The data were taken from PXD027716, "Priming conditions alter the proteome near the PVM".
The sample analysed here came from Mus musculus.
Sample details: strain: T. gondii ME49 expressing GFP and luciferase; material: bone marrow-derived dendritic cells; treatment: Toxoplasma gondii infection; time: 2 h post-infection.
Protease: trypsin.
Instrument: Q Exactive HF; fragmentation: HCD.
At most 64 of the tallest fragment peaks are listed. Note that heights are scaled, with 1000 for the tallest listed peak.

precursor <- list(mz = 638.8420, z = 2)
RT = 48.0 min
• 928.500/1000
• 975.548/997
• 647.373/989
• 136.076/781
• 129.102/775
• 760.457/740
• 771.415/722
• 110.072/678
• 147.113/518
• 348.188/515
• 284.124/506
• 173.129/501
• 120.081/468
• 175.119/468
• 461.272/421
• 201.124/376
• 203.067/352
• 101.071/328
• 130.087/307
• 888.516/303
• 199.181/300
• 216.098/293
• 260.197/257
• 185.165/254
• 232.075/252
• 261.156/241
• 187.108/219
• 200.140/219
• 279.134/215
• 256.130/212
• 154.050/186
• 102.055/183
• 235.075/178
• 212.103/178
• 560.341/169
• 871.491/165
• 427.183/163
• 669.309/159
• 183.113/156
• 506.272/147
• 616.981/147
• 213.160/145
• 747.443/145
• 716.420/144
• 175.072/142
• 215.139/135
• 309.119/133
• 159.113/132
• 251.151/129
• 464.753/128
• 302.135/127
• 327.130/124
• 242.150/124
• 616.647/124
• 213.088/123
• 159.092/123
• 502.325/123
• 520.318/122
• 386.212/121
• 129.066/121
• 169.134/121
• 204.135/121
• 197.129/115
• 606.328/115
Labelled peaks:
y(1) 147.113
y(2) 260.197
y(4) 520.318
y(6) 747.443
b(2) 232.075
y(1)-H2O 129.102
y(1)-NH3 130.087
imm Q 101.071
Proposed peptide: AC[Carbamidomethyl]ANLQVLM[Oxidation]LK
ID confidence: 90%
Modified residues: carbamidomethylation on C2 and oxidation on M9
Formula: C54H97N15O16S2
Theoretical neutral mass: 1275.6679 Da
Intensity explained: 14%
Protein match: Toll-like receptor 2 (Tlr2, G3X8Y8)
Residues the ladder does not order: A1-C2, A3-L5, Q6-V7, L8-M9